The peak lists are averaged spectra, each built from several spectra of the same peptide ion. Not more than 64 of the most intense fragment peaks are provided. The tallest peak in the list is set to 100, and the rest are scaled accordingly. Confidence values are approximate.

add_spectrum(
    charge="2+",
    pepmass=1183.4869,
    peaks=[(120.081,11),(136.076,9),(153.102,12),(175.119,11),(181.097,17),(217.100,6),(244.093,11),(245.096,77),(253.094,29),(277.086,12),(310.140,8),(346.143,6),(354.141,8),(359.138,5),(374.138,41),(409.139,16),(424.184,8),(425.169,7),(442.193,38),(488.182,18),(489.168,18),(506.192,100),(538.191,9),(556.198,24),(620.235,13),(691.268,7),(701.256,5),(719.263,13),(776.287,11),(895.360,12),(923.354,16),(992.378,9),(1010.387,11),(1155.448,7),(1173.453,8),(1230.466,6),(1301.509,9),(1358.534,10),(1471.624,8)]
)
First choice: HDTSDYGFSYGAGLQFNPM[+15.9949]EN 99%
Modifications: oxidation on M19
Elemental formula: C103H140N26O37S
Monoisotopic mass: 2364.9593 Da
Cleavages seen: 15 of 20
Protein's organism: Escherichia coli
What each peak is: {"120.081": "immonium F", "136.076": "immonium Y", "217.100": "int. PM[+15.9949]-CO", "244.093": "y2-H2O", "245.096": "int. PM[+15.9949]", "253.094": "b2", "277.086": "int. M[+15.9949]E", "354.141": "b3", "359.138": "int. NPM[+15.9949]", "374.138": "int. PM[+15.9949]E", "409.139": "y3", "442.193": "y4-CH4SO", "488.182": "y4-H2O", "489.168": "y4-NH3", "506.192": "y4", "538.191": "b5-H2O", "556.198": "b5", "620.235": "y5", "691.268": "a6", "701.256": "b6-H2O", "719.263": "b6", "776.287": "b7", "895.360": "y7", "923.354": "b8", "992.378": "b9-H2O", "1010.387": "b9", "1155.448": "b10-H2O", "1173.453": "b10", "1230.466": "b11", "1301.509": "b12", "1358.534": "b13", "1471.624": "b14"}

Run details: Origin (species): Escherichia coli. The spectra were recorded with HCD fragmentation.